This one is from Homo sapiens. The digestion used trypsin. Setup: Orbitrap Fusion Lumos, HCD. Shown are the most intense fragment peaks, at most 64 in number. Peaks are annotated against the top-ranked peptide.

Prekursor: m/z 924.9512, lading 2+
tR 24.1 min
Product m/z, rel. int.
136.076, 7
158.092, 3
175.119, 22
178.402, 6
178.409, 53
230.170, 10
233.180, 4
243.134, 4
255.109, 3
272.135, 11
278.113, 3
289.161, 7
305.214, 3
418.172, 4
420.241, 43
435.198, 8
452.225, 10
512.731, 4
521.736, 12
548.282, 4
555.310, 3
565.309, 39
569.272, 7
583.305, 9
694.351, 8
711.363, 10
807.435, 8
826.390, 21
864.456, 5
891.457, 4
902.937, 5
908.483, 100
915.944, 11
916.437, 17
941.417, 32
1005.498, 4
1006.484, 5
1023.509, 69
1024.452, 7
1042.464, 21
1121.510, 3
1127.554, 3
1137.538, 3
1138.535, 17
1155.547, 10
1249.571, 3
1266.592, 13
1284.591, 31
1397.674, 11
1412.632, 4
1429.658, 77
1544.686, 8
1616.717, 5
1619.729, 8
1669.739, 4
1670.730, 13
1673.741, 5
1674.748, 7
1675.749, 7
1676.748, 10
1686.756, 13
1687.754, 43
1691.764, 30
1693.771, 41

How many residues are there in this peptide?
A total of 12 residues.

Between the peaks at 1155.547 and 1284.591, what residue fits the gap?
Gap 129.044: glutamate (E), residue mass 129.043.

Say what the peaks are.
y(1) +R 175.12; y(2) +N 289.16; y(3) +Y 452.23; y(4) +L 565.31; y(5) +E 694.35; y(6) +L 807.44; y(7) +T 908.48; y(8) +D 1023.51; y(9) +D 1138.54; y(10) +Q 1266.59; y(11) +Y 1429.66; b(1) +[+304.2071]-D 420.24; b(2) +Y 583.31; b(3) +Q 711.36; b(4) +D 826.39; b(5) +D 941.42; b(6) +T 1042.46; b(7) +L 1155.55; b(8) +E 1284.59; b(9) +L 1397.67; y(1)-NH3 158.09; y(2)-NH3 272.14; y(3)-NH3 435.20; y(4)-NH3 548.28; y(7)-NH3 891.46; y(8)-H2O 1005.50; y(8)-NH3 1006.48; y(9)-NH3 1121.51; y(10)-NH3 1249.57; y(11)-NH3 1412.63; b(6)-H2O 1024.45; b(7)-H2O 1137.54; a(2) 555.31; a(7) 1127.55; p-H2O(2+) 915.94; p-NH3(2+) 916.44; internal-LE 243.13; internal-YN 278.11; imm. Y 136.08; tag ion 305.21

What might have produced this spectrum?
[+304.2071]-DYQDDTLELYNR
Estimated probability: 99%

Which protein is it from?
YLP motif-containing protein 1 (YLPM1, P49750), residues 1233 to 1244.

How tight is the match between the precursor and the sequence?
The error is +0.9 ppm relative to the theoretical m/z of 924.9504.